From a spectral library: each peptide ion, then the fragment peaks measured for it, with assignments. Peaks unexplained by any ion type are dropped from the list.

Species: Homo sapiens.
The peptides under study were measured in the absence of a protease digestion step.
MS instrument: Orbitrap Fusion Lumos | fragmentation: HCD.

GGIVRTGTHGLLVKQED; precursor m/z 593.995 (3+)
110.071	10	imm. H
134.045	11	y1
245.076	38	y2-18
263.087	9	y2
373.135	17	y3-18
391.145	12	y3
440.243	40	b9^2+
468.753	100	b10^2+
519.239	27	y4
519.782	15	y9^2+
525.295	76	b11^2+
581.837	82	b12^2+
587.992	32	precursor-18^3+
588.323	53	precursor-17^3+
618.307	29	y5
631.372	51	b13^2+
695.421	28	b14^2+
731.394	34	y6
750.443	18	b15-18^2+
750.942	22	b15-17^2+
759.448	25	b15^2+
776.928	9	y14^2+
777.430	11	y14^2+ isotope
844.478	14	y7
879.482	11	b9
901.498	33	y8
Match confidence: 99%

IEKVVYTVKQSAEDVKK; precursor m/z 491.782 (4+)
129.102	100	y1-18
130.086	5	y1-17
136.075	32	imm. Y
147.113	14	y1
187.642	14	y3^2+
215.139	27	a2
228.170	11	int. KV
240.134	19	int. EK-18
243.133	14	b2
245.154	6	y4^2+
258.144	6	int. EK
275.207	14	y2
300.670	7	y5-18^2+
339.202	5	int. EKV-18
357.213	7	int. EKV
371.227	5	b3
374.276	16	y3
444.227	7	y8-17^2+
470.298	12	b4
487.278	15	precursor-18^4+
487.531	13	precursor-18^4+ isotope
489.302	22	y4
516.786	15	y9^2+
566.322	15	y10^2+
569.367	12	b5
574.664	21	y15^3+
600.334	7	y5-18
608.336	6	y11-17^2+
616.845	33	y11^2+
618.345	40	y5
638.372	8	b11^2+
689.376	17	y6
698.377	35	y12^2+
732.430	6	b6
747.910	26	y13^2+
776.415	20	y7
788.438	5	y14-18^2+
788.939	9	y14-17^2+
797.445	25	y14^2+
887.448	9	y8-17
904.473	15	y8
1032.569	9	y9
Match confidence: 99%

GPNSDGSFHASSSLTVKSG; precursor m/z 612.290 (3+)
120.081	12	imm. F
127.087	97	a2
155.081	54	b2
163.071	16	y2
212.103	14	int. PN
228.170	29	int. VK
269.124	14	b3
291.166	72	y3
356.157	15	b4
390.233	14	y4
450.185	11	b9^2+
471.182	15	b5
491.282	17	y5
537.282	17	y11^2+
593.282	35	y18^3+
593.616	45	y18^3+ isotope
606.288	12	precursor-18^3+
606.619	39	precursor-17^3+
682.843	43	y14^2+
714.311	31	b15-18^2+
723.321	11	b15^2+
740.356	34	y15^2+
778.432	16	y8
783.873	69	y16^2+
831.890	12	y17-18^2+
832.384	28	y17-17^2+
840.894	100	y17^2+
865.463	32	y9
936.498	41	y10
1073.561	12	y11
Match confidence: 99%

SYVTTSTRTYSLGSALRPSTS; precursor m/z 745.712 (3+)
136.076	68	imm. Y
173.128	5	int. VT-28
201.123	9	int. VT
203.102	18	int. TT
223.107	70	a2
251.102	52	b2
350.171	10	b3
660.365	15	y6
731.407	9	y7
748.398	11	y14^2+
798.924	10	y15^2+
818.436	13	y8
833.432	9	y16-18^2+
842.433	24	y16^2+
875.457	45	y9
878.442	12	b8-18
884.448	9	y17-17^2+
892.961	39	y17^2+
934.483	7	y18-18^2+
934.980	10	y18-18^2+ isotope
943.484	100	y18^2+
993.017	64	y19^2+
1075.574	9	y11
Match confidence: 99%

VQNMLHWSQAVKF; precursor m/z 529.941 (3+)
120.081	37	imm. F
159.091	15	imm. W
166.086	26	y1
211.108	37	b2-17
228.134	66	b2
294.181	100	y2
496.231	14	int. NMLH
501.761	18	y8^2+
679.376	22	y6
680.845	48	y11^2+
681.348	53	y11^2+ isotope
723.358	16	b6
735.870	18	y12-18^2+
736.362	63	y12-17^2+
736.863	69	y12-17^2+ isotope
744.871	23	y12^2+
745.372	24	y12^2+ isotope
865.454	41	y7
1002.517	29	y8
1115.600	15	y9
1178.536	36	b10-17
1195.565	21	b10
Match confidence: 99%